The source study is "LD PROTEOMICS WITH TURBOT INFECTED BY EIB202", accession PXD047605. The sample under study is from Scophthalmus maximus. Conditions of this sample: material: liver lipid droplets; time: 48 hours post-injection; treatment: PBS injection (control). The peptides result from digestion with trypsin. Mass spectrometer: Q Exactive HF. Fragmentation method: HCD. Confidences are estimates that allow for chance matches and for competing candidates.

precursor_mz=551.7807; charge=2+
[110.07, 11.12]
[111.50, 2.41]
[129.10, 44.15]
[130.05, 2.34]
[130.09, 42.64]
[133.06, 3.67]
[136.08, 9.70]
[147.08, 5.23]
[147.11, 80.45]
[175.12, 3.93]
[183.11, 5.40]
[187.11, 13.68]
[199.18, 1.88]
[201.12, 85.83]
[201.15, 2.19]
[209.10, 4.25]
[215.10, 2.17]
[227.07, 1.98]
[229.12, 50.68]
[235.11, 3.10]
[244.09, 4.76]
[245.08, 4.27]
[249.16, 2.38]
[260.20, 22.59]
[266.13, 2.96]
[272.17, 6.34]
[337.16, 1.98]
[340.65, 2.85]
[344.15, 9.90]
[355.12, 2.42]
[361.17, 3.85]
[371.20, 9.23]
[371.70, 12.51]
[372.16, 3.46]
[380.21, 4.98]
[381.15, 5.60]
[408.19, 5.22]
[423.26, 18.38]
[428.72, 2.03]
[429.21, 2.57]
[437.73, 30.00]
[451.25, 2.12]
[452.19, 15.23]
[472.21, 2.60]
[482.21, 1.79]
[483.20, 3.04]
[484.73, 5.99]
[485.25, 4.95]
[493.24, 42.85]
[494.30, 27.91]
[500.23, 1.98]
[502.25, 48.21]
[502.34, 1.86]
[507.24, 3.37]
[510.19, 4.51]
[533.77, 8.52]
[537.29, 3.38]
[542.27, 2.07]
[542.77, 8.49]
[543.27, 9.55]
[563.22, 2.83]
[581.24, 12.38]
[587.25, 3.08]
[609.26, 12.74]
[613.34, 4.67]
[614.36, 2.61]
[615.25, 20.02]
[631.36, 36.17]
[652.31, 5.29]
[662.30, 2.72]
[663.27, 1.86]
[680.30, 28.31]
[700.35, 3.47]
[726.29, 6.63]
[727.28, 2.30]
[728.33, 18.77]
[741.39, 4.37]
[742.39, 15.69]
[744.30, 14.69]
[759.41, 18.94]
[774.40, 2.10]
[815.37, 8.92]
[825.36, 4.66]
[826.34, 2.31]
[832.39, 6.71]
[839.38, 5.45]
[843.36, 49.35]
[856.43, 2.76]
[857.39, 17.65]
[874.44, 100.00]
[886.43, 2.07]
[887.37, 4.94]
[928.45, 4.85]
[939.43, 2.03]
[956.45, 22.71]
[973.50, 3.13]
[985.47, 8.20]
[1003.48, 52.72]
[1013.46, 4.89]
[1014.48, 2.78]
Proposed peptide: VEDQHAYIK
Posterior probability: 0.99
Other contenders: n/a
Theoretical neutral mass: 1101.5455 Da; Share of listed intensity explained: 80%; Bonds covered: 8 of 8
Peaks accounted for:
110.07,Imm-H
129.10,y1-H2O
130.09,y1-NH3
136.08,Imm-Y
147.11,y1
201.12,a2
209.10,internal HA
227.07,internal ED-H2O
229.12,b2
235.11,internal AY
244.09,internal DQ
245.08,internal ED
260.20,y2
266.13,internal QH
337.16,internal QHA
340.65,b6(2+)
344.15,b3
371.70,y6-NH3(2+)
372.16,internal HAY
380.21,y6(2+)
381.15,internal DQH
423.26,y3
428.72,y7-H2O(2+)
429.21,y7-NH3(2+)
437.73,y7(2+)
452.19,internal DQHA
472.21,b4
485.25,internal HAYI
493.24,y8-H2O(2+)
494.30,y4
500.23,internal QHAY
502.25,y8(2+)
510.19,internal EDQH
542.77,precursor-H2O(2+)
543.27,precursor-NH3(2+)
609.26,b5
631.36,y5
652.31,a6
663.27,b6-NH3
680.30,b6
742.39,y6-NH3
759.41,y6
815.37,a7
826.34,b7-NH3
843.36,b7
856.43,y7-H2O
874.44,y7
928.45,a8
939.43,b8-NH3
956.45,b8
985.47,y8-H2O
1003.48,y8